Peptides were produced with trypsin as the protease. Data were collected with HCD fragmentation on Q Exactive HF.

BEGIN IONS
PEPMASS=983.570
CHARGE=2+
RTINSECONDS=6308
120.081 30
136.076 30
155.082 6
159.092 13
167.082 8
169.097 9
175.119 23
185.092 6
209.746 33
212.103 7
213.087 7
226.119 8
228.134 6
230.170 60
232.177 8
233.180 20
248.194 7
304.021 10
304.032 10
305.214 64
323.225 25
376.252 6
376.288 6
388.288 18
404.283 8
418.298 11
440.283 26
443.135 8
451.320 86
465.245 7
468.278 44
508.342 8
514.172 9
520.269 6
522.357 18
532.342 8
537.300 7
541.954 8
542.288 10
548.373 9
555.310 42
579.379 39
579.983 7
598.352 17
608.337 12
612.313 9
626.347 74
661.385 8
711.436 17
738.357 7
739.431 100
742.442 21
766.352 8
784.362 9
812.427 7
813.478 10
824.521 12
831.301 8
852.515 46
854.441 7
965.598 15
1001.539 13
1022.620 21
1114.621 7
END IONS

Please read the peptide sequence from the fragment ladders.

Given a precursor m/z of 983.570 and a charge of 2+, the neutral mass equals 1965.125 Da.

The y-ion series, read from the C-terminus, with a start of 19.018 (water plus a proton):
y1 451.320: +432.302 = K(+304.21)
y2 522.357: +71.037 = A
y3 579.379: +57.022 = G
y4 742.442: +163.063 = Y
y5 813.478: +71.036 = A
y7 1001.539: +188.061 = a mass that would fit G + M, or S + T
y8 1114.621: +113.082 = L/I
The gap from the last y ion to the whole peptide (MH+) is 851.51, which corresponds to a stretch that the mass alone does not identify

b ladder, starting at 1.007 for a proton, read from the N-terminus:
b1 468.278: +467.271 = Y with the terminal +304.21
b2 555.310: +87.032 = S
b3 626.347: +71.037 = A
b4 739.431: +113.084 = L/I
b5 852.515: +113.084 = L/I
b6 965.598: +113.083 = L/I
b7 1022.620: +57.022 = G

Joining the ladders at b 1022.620 and y 813.478: 131.04 = M

Match = [+304.2071]-YSALILGMAYGAK[+304.2071], mass (calc.) = 1965.125 Da. These steps cannot tell L from I.

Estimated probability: 0.99
Matched peaks:
451.320	y1
522.357	y2
579.379	y3
742.442	y4
813.478	y5
1001.539	y7
1114.621	y8
468.278	b1
555.310	b2
626.347	b3
739.431	b4
852.515	b5
965.598	b6
1022.620	b7
537.300	b2-18
608.337	b3-18
440.283	a1
598.352	a3
711.436	a4
824.521	a5
136.076	immonium Y
305.214	cleaved tag